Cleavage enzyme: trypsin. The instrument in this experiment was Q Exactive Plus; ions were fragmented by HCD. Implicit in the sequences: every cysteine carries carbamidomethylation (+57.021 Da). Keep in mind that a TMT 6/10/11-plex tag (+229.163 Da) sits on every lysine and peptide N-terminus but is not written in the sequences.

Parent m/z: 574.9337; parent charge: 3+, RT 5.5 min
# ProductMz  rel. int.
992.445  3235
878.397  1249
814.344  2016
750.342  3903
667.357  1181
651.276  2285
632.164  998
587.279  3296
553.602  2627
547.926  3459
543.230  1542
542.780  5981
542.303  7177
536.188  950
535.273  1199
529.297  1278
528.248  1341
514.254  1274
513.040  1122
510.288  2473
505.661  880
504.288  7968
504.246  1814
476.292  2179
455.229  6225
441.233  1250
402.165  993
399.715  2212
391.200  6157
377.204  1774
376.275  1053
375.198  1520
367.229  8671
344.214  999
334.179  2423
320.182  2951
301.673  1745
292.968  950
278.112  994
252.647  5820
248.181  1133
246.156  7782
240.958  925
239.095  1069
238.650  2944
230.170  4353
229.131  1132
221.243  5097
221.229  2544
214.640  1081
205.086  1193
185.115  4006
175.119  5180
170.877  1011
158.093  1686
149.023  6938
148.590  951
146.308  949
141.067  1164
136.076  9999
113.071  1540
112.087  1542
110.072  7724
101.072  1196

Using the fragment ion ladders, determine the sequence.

The 3+ precursor at m/z 574.9337 corresponds to a neutral mass of 1721.779 Da.

y series read C-terminus first; origin at water plus a proton (19.018):
y1 175.119: +156.101 = R
y2 246.156: +71.037 = A
y3 375.198: +129.042 = E
y4 504.246: +129.048 = E
y5 651.276: +147.030 = M(+15.99)
y6 814.344: +163.068 = Y
Remainder from the last y ion to MH+: 908.44 = residues not identified by this step

b series, N-terminal end first, starting from the mass of a proton (1.007):
b1 367.229: +366.222 = H with the terminal +229.16
b2 504.288: +137.059 = H
b3 667.357: +163.069 = Y

The complement of y 814.344 lies 242.09 from b 667.357: a mass that would fit N + Q

Combined: HHY<gap 242.09>YM[Oxidation]EEAR. These steps give only the mass of each gap.

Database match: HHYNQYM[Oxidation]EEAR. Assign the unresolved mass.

- NQ: calculated 242.102, observed 242.09
Calculated mass 1721.778 Da; observed 1721.779 Da.

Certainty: almost certain, 99%
Assigned peaks: 101.072: imm Q, 110.072: imm H, 112.087: imm R-NH3, 136.076: imm Y, 158.093: y(1)-NH3, 175.119: y(1), 229.131: y(2)-NH3, 230.170: cleaved tag, 246.156: y(2), 252.647: b(2)++, 278.112: int YN, 334.179: b(3)++, 367.229: b(1), 375.198: y(3), 391.200: b(4)++, 455.229: b(5)++, 476.292: a(2), 504.246: y(4), 504.288: b(2), 528.248: b(6)-NH3++, 543.230: int HYNQ, 553.602: precursor-CH4SO+++, 587.279: y(5)-CH4SO, 651.276: y(5), 667.357: b(3), 750.342: y(6)-CH4SO, 814.344: y(6), 878.397: y(7)-CH4SO, 992.445: y(8)-CH4SO